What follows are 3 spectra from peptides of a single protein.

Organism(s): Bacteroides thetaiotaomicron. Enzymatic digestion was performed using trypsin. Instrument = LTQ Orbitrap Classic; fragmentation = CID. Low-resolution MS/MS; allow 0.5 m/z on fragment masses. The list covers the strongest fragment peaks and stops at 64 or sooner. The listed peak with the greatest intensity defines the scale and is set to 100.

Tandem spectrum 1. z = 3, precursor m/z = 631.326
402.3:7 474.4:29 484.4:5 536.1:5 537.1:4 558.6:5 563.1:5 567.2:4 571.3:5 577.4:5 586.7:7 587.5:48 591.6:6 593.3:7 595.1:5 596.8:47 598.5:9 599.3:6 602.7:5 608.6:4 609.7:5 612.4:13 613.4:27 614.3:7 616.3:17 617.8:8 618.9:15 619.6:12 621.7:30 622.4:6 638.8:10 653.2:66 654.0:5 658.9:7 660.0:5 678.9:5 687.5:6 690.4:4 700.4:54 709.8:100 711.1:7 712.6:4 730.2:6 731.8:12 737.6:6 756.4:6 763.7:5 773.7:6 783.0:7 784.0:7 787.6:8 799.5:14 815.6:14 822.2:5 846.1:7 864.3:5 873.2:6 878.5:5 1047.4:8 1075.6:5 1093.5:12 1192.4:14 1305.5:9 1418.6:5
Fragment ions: 474.4 [y4], 587.5 [y5], 700.4 [y6], 799.5 [y7], 638.8 [y11²⁺], 731.8 [y13²⁺], 846.1 [y15²⁺], 616.3 [b6], 878.5 [b8], 1093.5 [b10], 1192.4 [b11], 596.8 [b11²⁺], 1305.5 [b12], 653.2 [b12²⁺], 1418.6 [b13], 709.8 [b13²⁺]
First choice: NSDLGEYVSQVLIPTEK, 0.99

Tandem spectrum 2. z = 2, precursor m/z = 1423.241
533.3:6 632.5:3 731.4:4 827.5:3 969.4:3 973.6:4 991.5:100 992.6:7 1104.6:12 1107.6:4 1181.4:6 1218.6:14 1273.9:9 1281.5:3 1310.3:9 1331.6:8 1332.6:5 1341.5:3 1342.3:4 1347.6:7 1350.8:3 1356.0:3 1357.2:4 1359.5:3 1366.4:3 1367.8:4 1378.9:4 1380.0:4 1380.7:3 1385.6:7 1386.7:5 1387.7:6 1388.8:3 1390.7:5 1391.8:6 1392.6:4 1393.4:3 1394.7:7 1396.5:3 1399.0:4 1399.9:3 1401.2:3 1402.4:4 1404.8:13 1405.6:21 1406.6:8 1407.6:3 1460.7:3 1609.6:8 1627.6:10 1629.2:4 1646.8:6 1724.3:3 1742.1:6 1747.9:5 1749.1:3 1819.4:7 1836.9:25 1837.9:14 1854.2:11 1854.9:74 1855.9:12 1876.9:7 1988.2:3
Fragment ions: 533.3 [y5], 731.4 [y7], 991.5 [y9], 1104.6 [y10], 1218.6 [y11], 1331.6 [y12], 1646.8 [y15], 1747.9 [y16], 1876.9 [y17], 1281.5 [y23²⁺], 1310.3 [y24²⁺], 969.4 [b9], 1385.6 [b13], 1627.6 [b15], 1854.9 [b17], 973.6 [y9-H2O], 1836.9 [b17-H2O], 992.6 [y9+i], 1332.6 [y12+i], 1386.7 [b13+i], 1837.9 [b17-H2O+i], 1855.9 [b17+i]
First choice: ILGTVDELQETGEELNIPYVVGETVK, 0.99

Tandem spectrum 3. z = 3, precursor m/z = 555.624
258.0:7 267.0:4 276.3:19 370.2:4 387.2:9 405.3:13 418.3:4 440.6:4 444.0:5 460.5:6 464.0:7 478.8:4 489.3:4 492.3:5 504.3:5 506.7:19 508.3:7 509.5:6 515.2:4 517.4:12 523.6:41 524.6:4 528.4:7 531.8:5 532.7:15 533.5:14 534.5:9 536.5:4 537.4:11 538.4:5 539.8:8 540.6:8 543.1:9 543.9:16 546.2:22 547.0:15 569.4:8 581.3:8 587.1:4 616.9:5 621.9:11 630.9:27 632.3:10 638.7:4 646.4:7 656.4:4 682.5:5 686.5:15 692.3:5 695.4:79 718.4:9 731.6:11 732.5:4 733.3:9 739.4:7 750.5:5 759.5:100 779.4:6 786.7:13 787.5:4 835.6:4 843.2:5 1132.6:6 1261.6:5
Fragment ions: 276.3 [y2], 405.3 [y3], 504.3 [y4], 632.3 [y5], 779.4 [y6], 464.0 [y7²⁺], 492.3 [y8²⁺], 718.4 [y12²⁺], 569.4 [b5], 682.5 [b6], 739.4 [b7], 370.2 [b7²⁺], 444.0 [b8²⁺], 517.4 [b9²⁺], 581.3 [b10²⁺], 630.9 [b11²⁺], 695.4 [b12²⁺], 759.5 [b13²⁺], 506.7 [b13³⁺], 387.2 [y3-H2O], 539.8 [y9-H2O²⁺], 621.9 [b11-H2O²⁺], 686.5 [b12-H2O²⁺]
First choice: KTPLELGFM(ox)QVEKE, 0.99

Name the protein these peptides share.
Transcription termination/antitermination protein NusG (nusG, A0A0P0ELJ4).

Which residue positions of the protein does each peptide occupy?
NSDLGEYVSQVLIPTEK (31-47), ILGTVDELQETGEELNIPYVVGETVK (109-134), KTPLELGFMQVEKE (167-180).

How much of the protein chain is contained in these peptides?
Residues covered: 57; residues in the protein: 180; coverage: 32%.